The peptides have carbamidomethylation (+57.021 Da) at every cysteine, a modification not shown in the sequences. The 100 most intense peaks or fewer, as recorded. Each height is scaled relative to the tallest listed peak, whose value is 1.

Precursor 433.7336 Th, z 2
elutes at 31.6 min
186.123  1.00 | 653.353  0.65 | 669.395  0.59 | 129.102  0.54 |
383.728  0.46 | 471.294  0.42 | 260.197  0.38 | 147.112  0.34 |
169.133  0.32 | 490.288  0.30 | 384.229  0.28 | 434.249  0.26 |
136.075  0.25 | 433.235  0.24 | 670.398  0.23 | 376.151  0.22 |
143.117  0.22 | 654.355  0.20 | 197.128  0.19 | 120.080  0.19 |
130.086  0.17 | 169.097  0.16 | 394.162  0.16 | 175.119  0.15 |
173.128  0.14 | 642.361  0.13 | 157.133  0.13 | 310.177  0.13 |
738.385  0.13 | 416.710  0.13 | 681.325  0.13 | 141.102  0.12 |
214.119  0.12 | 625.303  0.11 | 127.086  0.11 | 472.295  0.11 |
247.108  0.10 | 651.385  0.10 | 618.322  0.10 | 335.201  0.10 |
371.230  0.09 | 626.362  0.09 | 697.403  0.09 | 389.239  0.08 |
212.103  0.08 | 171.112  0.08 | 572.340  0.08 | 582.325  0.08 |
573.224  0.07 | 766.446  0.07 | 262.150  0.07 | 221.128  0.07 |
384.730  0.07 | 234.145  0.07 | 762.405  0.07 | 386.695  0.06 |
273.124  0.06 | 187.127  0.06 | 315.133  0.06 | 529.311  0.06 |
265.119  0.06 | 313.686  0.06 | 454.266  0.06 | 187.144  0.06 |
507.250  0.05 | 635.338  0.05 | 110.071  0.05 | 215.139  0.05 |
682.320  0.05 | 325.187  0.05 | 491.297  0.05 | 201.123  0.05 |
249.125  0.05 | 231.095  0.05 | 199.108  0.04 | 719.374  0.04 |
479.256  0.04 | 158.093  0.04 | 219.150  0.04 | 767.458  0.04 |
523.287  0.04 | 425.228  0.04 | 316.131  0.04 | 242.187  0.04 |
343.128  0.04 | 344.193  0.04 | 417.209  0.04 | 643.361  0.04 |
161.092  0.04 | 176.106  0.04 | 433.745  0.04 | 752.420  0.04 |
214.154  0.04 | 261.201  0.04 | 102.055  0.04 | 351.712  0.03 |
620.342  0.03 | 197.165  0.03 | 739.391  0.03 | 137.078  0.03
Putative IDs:
1. NVYTEIK	high
Molecular formula: C39H63N9O13 | Theoretical neutral mass: 865.4545 Da | Mass error: -2.2 ppm | Bond coverage: 6 of 6 | Neutral mass: 865.453 Da | Residues the ladder does not order: none
Assignments:
102.055: E immonium
129.102: y1-H2O
130.086: y1-NH3
136.075: Y immonium
137.078: Y immonium M+1
147.112: y1
186.123: a2
187.127: a2 M+1
214.119: b2
242.187: y2-H2O
260.197: y2
261.201: y2 M+1
371.230: y3-H2O
376.151: YTE-H2O internal
389.239: y3
394.162: YTE internal
425.228: p-NH3²⁺
490.288: y4
635.338: y5-H2O
653.353: y5
654.355: y5 M+1
752.420: y6

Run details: Taxonomy: Homo sapiens. Recorded for this sample: material: retinal pigment epithelium, organelle-enriched fraction; clinical group: early AMD (Minnesota Grading System stage 2). The proteins were cleaved with trypsin. Analysis was carried out on Orbitrap Fusion Lumos.